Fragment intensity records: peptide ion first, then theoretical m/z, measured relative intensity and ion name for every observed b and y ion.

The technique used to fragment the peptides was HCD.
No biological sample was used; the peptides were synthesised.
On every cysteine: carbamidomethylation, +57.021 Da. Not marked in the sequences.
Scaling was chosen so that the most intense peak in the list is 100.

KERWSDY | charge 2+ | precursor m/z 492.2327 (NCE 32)
182.081: 44 [y1]
297.108: 15 [y2]
344.182: 6 [b5(2+)]
401.696: 45 [b6(2+)]
414.246: 8 [b3]
600.325: 3 [b4]
687.357: 9 [b5]
726.321: 31 [y5]
802.384: 27 [b6]
855.363: 100 [y6]

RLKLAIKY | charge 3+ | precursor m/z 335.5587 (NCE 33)
182.081: 20 [y1]
199.647: 2 [b3(2+)]
256.189: 24 [b4(2+)]
270.192: 47 [b2]
291.708: 5 [b5(2+)]
310.176: 81 [y2]
398.287: 100 [b3]
423.260: 11 [y3]
494.297: 15 [y4]
511.371: 9 [b4]
582.409: 27 [b5]
695.493: 7 [b6]

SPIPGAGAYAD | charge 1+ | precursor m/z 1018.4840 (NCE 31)
185.092: 6 [b2]
298.176: 6 [b3]
368.145: 3 [y3]
452.250: 2 [b5]
523.287: 6 [b6]
651.346: 7 [b8]
721.315: 100 [y8]
814.409: 5 [b9]
834.399: 4 [y9]
885.446: 3 [b10]

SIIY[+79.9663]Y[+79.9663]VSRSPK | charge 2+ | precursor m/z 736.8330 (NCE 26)
147.113: 8 [y1]
201.123: 22 [b2]
244.166: 21 [y2]
314.207: 3 [b3]
331.198: 18 [y3]
487.299: 6 [y4]
557.237: 6 [b4]
574.331: 14 [y5]
580.233: 14 [y8(2+)]
636.775: 100 [y9(2+)]
673.399: 9 [y6]
693.317: 7 [y10(2+)]
800.267: 6 [b5]
916.429: 10 [y7]
1142.468: 21 [b8]
1159.458: 25 [y8]
1229.500: 11 [b9]
1272.542: 13 [y9]

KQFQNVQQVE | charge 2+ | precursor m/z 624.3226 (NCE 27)
148.060: 62 [y1]
247.129: 86 [y2]
257.161: 8 [b2]
323.669: 11 [b5(2+)]
373.203: 35 [b6(2+)]
375.187: 19 [y3]
404.229: 14 [b3]
437.233: 41 [b7(2+)]
501.262: 70 [b8(2+)]
503.246: 11 [y4]
532.288: 16 [b4]
550.796: 22 [b9(2+)]
602.314: 8 [y5]
646.331: 43 [b5]
745.399: 95 [b6]
873.458: 81 [b7]
1001.516: 100 [b8]
1100.585: 11 [b9]

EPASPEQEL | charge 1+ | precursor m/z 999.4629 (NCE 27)
132.102: 3 [y1]
227.103: 21 [b2]
385.172: 6 [b4]
389.203: 12 [y3]
482.225: 2 [b5]
518.246: 1 [y4]
611.267: 6 [b6]
615.298: 100 [y5]
702.330: 23 [y6]
739.326: 10 [b7]
773.368: 2 [y7]
868.368: 13 [b8]
870.420: 6 [y8]

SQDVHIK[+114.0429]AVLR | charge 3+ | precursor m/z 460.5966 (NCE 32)
175.119: 22 [y1]
216.098: 25 [b2]
288.203: 14 [y2]
331.125: 6 [b3]
350.727: 4 [y5(2+)]
387.271: 15 [y3]
407.269: 8 [y6(2+)]
458.309: 51 [y4]
475.798: 100 [y7(2+)]
525.333: 34 [y8(2+)]
567.252: 4 [b5]
582.846: 76 [y9(2+)]
646.875: 3 [y10(2+)]
700.446: 77 [y5]
813.531: 70 [y6]
950.589: 15 [y7]

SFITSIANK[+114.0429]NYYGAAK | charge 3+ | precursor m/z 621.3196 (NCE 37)
147.113: 67 [y1]
218.150: 44 [y2]
235.108: 100 [b2]
289.187: 18 [y3]
346.208: 60 [y4]
509.272: 59 [y5]
514.762: 9 [y8(2+)]
571.783: 14 [y9(2+)]
607.302: 14 [y10(2+)]
672.335: 46 [y6]
786.378: 57 [y7]
787.386: 21 [b13(2+)]
1028.516: 28 [y8]
1142.559: 32 [y9]
1213.596: 40 [y10]

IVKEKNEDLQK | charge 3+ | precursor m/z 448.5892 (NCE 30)
147.113: 17 [y1]
213.160: 7 [b2]
275.171: 5 [y2]
388.255: 11 [y3]
421.243: 2 [b7(2+)]
437.735: 1 [y7(2+)]
478.756: 3 [b8(2+)]
502.256: 1 [y8(2+)]
503.282: 6 [y4]
566.304: 92 [y9(2+)]
615.838: 100 [y10(2+)]
632.325: 7 [y5]
874.463: 7 [y7]
956.505: 5 [b8]
1003.505: 18 [y8]

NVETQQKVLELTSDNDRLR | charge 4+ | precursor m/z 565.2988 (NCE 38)
175.119: 27 [y1]
214.119: 4 [b2]
222.656: 14 [y3(2+)]
288.203: 11 [y2]
337.191: 39 [y5(2+)]
394.704: 5 [y6(2+)]
438.220: 14 [y7(2+)]
444.304: 21 [y3]
488.744: 37 [y8(2+)]
545.286: 57 [y9(2+)]
609.807: 68 [y10(2+)]
639.345: 6 [y16(3+)]
666.349: 100 [y11(2+)]
673.374: 11 [y5]
715.884: 51 [y12(2+)]
788.401: 4 [y6]
828.421: 7 [b7]
875.433: 5 [y7]
976.481: 4 [y8]

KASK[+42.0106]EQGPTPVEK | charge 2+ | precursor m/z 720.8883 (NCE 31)
147.113: 41 [y1]
276.155: 59 [y2]
472.277: 100 [y4]
485.254: 12 [b9(2+)]
727.398: 48 [y7]
771.400: 21 [b7]
855.457: 17 [y8]
969.500: 80 [b9]
984.500: 18 [y9]
1165.621: 51 [b11]
1241.637: 62 [y11]
1294.664: 42 [b12]
1312.674: 48 [y12]

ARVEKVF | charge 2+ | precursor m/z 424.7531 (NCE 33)
166.086: 42 [y1]
228.146: 7 [b2]
265.155: 7 [y2]
292.679: 2 [b5(2+)]
327.214: 5 [b3]
342.214: 35 [b6(2+)]
393.250: 1 [y3]
456.257: 32 [b4]
584.352: 100 [b5]
683.420: 13 [b6]

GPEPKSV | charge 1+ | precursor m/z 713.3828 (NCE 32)
155.081: 8 [b2]
284.124: 7 [b3]
333.213: 9 [y3]
381.177: 3 [b4]
430.266: 100 [y4]
509.272: 6 [b5]
559.309: 1 [y5]
596.304: 13 [b6]
656.361: 2 [y6]

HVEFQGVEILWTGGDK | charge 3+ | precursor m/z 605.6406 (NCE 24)
147.113: 7 [y1]
319.161: 4 [y3]
321.156: 8 [b5(2+)]
332.158: 3 [y6(2+)]
349.666: 17 [b6(2+)]
366.177: 2 [b3]
376.183: 18 [y4]
388.701: 9 [y7(2+)]
399.201: 21 [b7(2+)]
445.243: 6 [y8(2+)]
463.722: 23 [b8(2+)]
477.230: 34 [y5]
509.764: 3 [y9(2+)]
513.246: 3 [b4]
520.264: 17 [b9(2+)]
576.806: 32 [b10(2+)]
641.304: 13 [b5]
663.310: 100 [y6]
669.846: 2 [b11(2+)]
698.326: 55 [b6]
720.370: 4 [b12(2+)]
776.394: 58 [y7]
777.391: 13 [b14(2+)]
797.394: 26 [b7]
889.478: 31 [y8]
926.437: 78 [b8]
1018.520: 36 [y9]
1039.521: 31 [b9]
1152.605: 7 [b10]
1174.610: 4 [y11]